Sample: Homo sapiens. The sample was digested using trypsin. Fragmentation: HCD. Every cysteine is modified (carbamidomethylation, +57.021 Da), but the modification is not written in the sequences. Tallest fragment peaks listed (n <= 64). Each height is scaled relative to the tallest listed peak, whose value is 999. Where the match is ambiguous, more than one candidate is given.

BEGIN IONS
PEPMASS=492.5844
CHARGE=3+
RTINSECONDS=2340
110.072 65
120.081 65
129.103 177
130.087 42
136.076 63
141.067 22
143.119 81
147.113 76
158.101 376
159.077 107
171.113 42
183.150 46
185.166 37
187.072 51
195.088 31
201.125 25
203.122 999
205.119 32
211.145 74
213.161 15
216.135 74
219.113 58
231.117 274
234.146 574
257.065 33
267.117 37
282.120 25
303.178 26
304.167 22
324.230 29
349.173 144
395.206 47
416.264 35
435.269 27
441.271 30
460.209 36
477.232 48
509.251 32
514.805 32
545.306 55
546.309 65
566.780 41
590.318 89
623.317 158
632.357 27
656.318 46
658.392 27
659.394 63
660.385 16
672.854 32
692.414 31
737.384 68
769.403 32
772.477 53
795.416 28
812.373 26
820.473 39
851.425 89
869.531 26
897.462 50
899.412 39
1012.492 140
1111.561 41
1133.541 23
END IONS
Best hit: MVLSGHNFLQDSK
Confidence in the match: very strong, 99%
Mods: none
Molecular formula: C64H102N18O20S
Precursor error: +5.1 ppm
Matched intensity: 62%
Organism: Homo sapiens
Residues whose order the peaks leave open: S4-H6
Identified fragments: 147.11 (y1+) | 234.15 (y2+) | 349.17 (y3+) | 477.23 (y4+) | 590.32 (y5+) | 737.38 (y6+) | 851.43 (y7+) | 566.78 (y10++) | 623.32 (y11++) | 672.85 (y12++) | 231.12 (b2+) | 129.10 (y1-H2O+) | 130.09 (y1-NH3+) | 216.14 (y2-H2O+) | 460.21 (y4-NH3+) | 656.32 (b12-H2O++) | 203.12 (a2+) | 185.17 (int(VL-CO)) | 195.09 (int(GH)) | 201.13 (int(LS)) | 213.16 (int(VL)) | 282.12 (int(SGH)) | 395.21 (int(LSGH)) | 110.07 (imm. H) | 120.08 (imm. F)